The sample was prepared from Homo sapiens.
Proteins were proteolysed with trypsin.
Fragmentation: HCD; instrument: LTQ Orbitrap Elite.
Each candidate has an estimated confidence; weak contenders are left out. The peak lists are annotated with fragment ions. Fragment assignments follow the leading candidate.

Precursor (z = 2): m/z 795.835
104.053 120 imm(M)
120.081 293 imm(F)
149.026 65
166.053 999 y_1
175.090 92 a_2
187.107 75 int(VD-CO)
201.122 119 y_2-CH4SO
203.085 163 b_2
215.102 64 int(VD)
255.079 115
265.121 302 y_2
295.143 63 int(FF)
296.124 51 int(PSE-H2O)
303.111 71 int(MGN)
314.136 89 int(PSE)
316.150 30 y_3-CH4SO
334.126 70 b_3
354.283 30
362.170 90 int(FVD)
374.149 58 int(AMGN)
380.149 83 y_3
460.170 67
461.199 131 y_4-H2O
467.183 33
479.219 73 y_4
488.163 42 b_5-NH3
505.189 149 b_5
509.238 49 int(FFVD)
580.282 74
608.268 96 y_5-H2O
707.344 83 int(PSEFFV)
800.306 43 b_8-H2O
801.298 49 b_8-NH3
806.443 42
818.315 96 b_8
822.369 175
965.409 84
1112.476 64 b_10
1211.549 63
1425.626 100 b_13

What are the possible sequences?
1. MAMGNPSEFFVDVM[+15.9949], 99%